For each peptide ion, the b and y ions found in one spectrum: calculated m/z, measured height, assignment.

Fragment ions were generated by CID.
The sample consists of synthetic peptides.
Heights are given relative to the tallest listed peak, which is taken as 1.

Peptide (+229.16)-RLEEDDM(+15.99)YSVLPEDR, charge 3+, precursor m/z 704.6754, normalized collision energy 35
290.146 ... 0.190 y2
379.224 ... 0.048 b4++
436.737 ... 0.476 b5++
494.251 ... 1.000 b6++
499.355 ... 0.024 b2
516.241 ... 0.262 y4
567.769 ... 0.119 b7++
628.398 ... 0.024 b3
629.325 ... 0.190 y5
649.300 ... 0.119 b8++
678.293 ... 0.048 y11++
692.816 ... 0.143 b9++
728.394 ... 0.143 y6
742.350 ... 0.119 b10++
742.814 ... 0.048 y12++
798.892 ... 0.310 b11++
815.426 ... 0.143 y7
872.468 ... 0.048 b5
911.940 ... 0.333 b13++
969.454 ... 0.262 b14++
978.489 ... 0.143 y8
987.494 ... 0.048 b6
1125.525 ... 0.214 y9
1240.551 ... 0.119 y10

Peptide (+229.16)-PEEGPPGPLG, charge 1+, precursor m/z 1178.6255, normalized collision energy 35
440.250 ... 0.070 y5
456.266 ... 0.380 b2
537.303 ... 0.720 y6
585.308 ... 0.910 b3
594.325 ... 0.130 y7
642.330 ... 0.760 b4
723.367 ... 0.020 y8
739.382 ... 0.480 b5
836.435 ... 0.110 b6
893.457 ... 0.750 b7
990.509 ... 0.110 b8
1103.593 ... 1.000 b9

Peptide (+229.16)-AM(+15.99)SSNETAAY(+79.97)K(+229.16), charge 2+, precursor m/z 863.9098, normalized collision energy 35
301.207 ... 0.350 b1
376.276 ... 0.640 y1
431.717 ... 0.060 y5++
448.243 ... 0.320 b2
496.239 ... 0.080 y6++
535.275 ... 0.150 b3
553.260 ... 0.130 y7++
596.776 ... 0.050 y8++
619.305 ... 0.570 y2
622.307 ... 0.300 b4
640.292 ... 0.070 y9++
690.343 ... 0.930 y3
713.810 ... 0.140 y10++
736.350 ... 0.370 b5
761.380 ... 1.000 y4
865.392 ... 0.020 b6
966.440 ... 0.370 b7
991.470 ... 0.130 y6
1037.477 ... 0.280 b8
1105.513 ... 0.440 y7
1108.514 ... 0.340 b9
1192.545 ... 0.240 y8
1279.577 ... 0.280 y9
1351.544 ... 0.260 b10
1426.612 ... 0.100 y10

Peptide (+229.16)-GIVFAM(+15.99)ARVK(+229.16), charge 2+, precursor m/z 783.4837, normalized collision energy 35
287.192 ... 0.208 b1
376.276 ... 1.000 y1
400.276 ... 0.604 b2
475.344 ... 0.283 y2
499.344 ... 0.604 b3
534.315 ... 0.038 y7++
546.315 ... 0.189 b8++
583.849 ... 0.038 y8++
595.849 ... 0.094 b9++
631.445 ... 0.434 y3
640.392 ... 0.113 y9++
646.413 ... 0.415 b4
702.482 ... 0.377 y4
717.450 ... 0.415 b5
849.518 ... 0.132 y5
864.485 ... 0.094 b6
920.555 ... 0.302 y6
935.522 ... 0.264 b7
1067.623 ... 0.453 y7
1091.623 ... 0.151 b8
1166.692 ... 0.453 y8
1190.692 ... 0.509 b9
1279.776 ... 0.057 y9

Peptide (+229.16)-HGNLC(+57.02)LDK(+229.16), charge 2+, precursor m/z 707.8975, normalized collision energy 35
367.229 ... 0.180 b1
376.276 ... 0.940 y1
424.251 ... 0.060 b2
491.303 ... 0.140 y2
496.276 ... 0.020 y6++
538.294 ... 0.200 b3
604.387 ... 0.120 y3
651.378 ... 0.220 b4
764.417 ... 0.240 y4
811.408 ... 0.080 b5
877.501 ... 0.150 y5
924.492 ... 0.090 b6
991.544 ... 0.120 y6
1039.519 ... 1.000 b7
1048.566 ... 0.500 y7

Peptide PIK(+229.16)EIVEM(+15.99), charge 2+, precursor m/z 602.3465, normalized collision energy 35
211.144 ... 0.040 b2
295.096 ... 0.190 y2
349.226 ... 0.150 b4++
394.164 ... 0.220 y3
405.768 ... 0.210 b5++
455.302 ... 0.310 b6++
497.278 ... 0.060 y6++
507.248 ... 0.050 y4
519.823 ... 0.910 b7++
553.820 ... 0.060 y7++
568.402 ... 0.270 b3
636.291 ... 0.060 y5
697.445 ... 0.210 b4
810.529 ... 0.710 b5
909.597 ... 1.000 b6
993.549 ... 0.120 y6
1038.640 ... 0.250 b7

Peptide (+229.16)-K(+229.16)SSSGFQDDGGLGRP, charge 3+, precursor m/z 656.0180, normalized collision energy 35
294.218 ... 0.030 b1++
329.193 ... 0.010 y3
337.734 ... 0.020 b2++
381.250 ... 0.040 b3++
424.766 ... 0.050 b4++
442.277 ... 0.020 y4
453.276 ... 0.090 b5++
457.720 ... 0.010 y9++
499.299 ... 0.020 y5
526.811 ... 0.080 b6++
531.254 ... 0.010 y10++
556.320 ... 0.580 y6
559.765 ... 0.020 y11++
587.428 ... 0.040 b1
590.840 ... 0.210 b7++
603.281 ... 0.050 y12++
648.353 ... 0.170 b8++
671.347 ... 0.200 y7
674.460 ... 0.020 b2
705.867 ... 1.000 b9++
734.378 ... 0.050 b10++
762.888 ... 0.130 b11++
786.374 ... 0.070 y8
819.430 ... 0.070 b12++
847.941 ... 0.060 b13++
848.524 ... 0.050 b4
905.546 ... 0.350 b5
914.433 ... 0.040 y9
925.992 ... 0.080 b14++
1052.614 ... 0.020 b6
1061.501 ... 0.010 y10
1118.522 ... 0.020 y11
1205.555 ... 0.010 y12
1379.619 ... 0.010 y14

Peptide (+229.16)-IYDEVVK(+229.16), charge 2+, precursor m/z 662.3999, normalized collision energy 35
343.254 ... 0.270 b1
376.276 ... 0.280 y1
475.344 ... 0.260 y2
491.276 ... 0.010 y6++
506.318 ... 0.160 b2
574.413 ... 0.380 y3
621.345 ... 1.000 b3
703.455 ... 0.840 y4
750.387 ... 0.280 b4
818.482 ... 0.230 y5
849.456 ... 0.240 b5
948.524 ... 0.260 b6
981.545 ... 0.550 y6

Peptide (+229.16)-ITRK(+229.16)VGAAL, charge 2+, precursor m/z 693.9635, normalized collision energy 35
343.254 ... 0.150 b1
430.266 ... 0.020 y5
444.302 ... 0.040 b2
472.316 ... 0.070 y7++
479.334 ... 0.240 b4++
522.840 ... 0.070 y8++
528.868 ... 0.410 b5++
557.379 ... 0.540 b6++
592.898 ... 0.860 b7++
600.403 ... 0.130 b3
628.416 ... 1.000 b8++
787.524 ... 0.240 y6
943.625 ... 0.050 y7
957.661 ... 0.030 b4
1044.673 ... 0.210 y8
1056.729 ... 0.040 b5
1113.751 ... 0.020 b6
1184.788 ... 0.030 b7

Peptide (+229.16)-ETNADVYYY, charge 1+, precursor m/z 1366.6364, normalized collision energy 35
460.260 ... 0.030 b2
574.303 ... 0.080 b3
645.341 ... 0.100 b4
760.367 ... 1.000 b5
859.436 ... 0.660 b6
1022.499 ... 0.820 b7
1185.562 ... 0.720 b8

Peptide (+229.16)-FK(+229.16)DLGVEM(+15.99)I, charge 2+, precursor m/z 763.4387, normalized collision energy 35
279.137 ... 0.020 y2
377.239 ... 0.030 b1
408.180 ... 0.010 y3
481.807 ... 0.100 b4++
510.318 ... 0.120 b5++
559.852 ... 0.290 b6++
564.270 ... 0.010 y5
624.374 ... 1.000 b7++
677.354 ... 0.160 y6
697.891 ... 0.570 b8++
734.497 ... 0.060 b2
849.523 ... 0.420 b3
962.608 ... 0.060 b4
1019.629 ... 0.050 b5
1118.697 ... 0.130 b6
1149.639 ... 0.030 y8
1247.740 ... 0.090 b7

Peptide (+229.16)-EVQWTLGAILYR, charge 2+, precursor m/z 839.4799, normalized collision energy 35
338.182 ... 0.051 y2
346.708 ... 0.026 y6++
359.213 ... 0.718 b1
403.250 ... 0.026 y7++
451.266 ... 0.103 y3
453.774 ... 0.051 y8++
458.281 ... 0.436 b2
546.814 ... 0.077 y9++
564.350 ... 0.128 y4
586.340 ... 0.923 b3
610.843 ... 0.179 y10++
635.388 ... 0.282 y5
660.377 ... 0.128 y11++
692.409 ... 0.513 y6
772.419 ... 0.872 b4
805.493 ... 0.667 y7
873.467 ... 0.359 b5
906.541 ... 0.692 y8
986.551 ... 0.385 b6
1043.572 ... 0.231 b7
1092.620 ... 1.000 y9
1114.609 ... 0.615 b8
1220.679 ... 0.744 y10
1227.693 ... 0.385 b9
1319.747 ... 0.769 y11
1340.778 ... 0.205 b10
1503.841 ... 0.333 b11

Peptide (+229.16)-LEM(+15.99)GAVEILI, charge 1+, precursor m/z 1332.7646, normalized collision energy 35
472.297 ... 0.070 b2
619.332 ... 0.040 b3
676.354 ... 0.020 b4
747.391 ... 0.130 b5
846.459 ... 0.230 b6
861.475 ... 0.010 y8
975.502 ... 0.500 b7
1088.586 ... 1.000 b8
1201.670 ... 0.920 b9

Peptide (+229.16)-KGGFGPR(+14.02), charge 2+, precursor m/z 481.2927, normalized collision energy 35
189.135 ... 0.120 y1
274.153 ... 0.020 y5++
286.187 ... 0.160 y2
302.664 ... 0.030 y6++
310.192 ... 0.010 b4++
338.703 ... 0.020 b5++
343.209 ... 0.050 y3
358.265 ... 0.040 b1
387.229 ... 0.070 b6++
415.287 ... 0.150 b2
472.308 ... 1.000 b3
490.277 ... 0.030 y4
547.299 ... 0.110 y5
604.320 ... 0.060 y6
619.377 ... 0.300 b4
676.398 ... 0.560 b5
773.451 ... 0.150 b6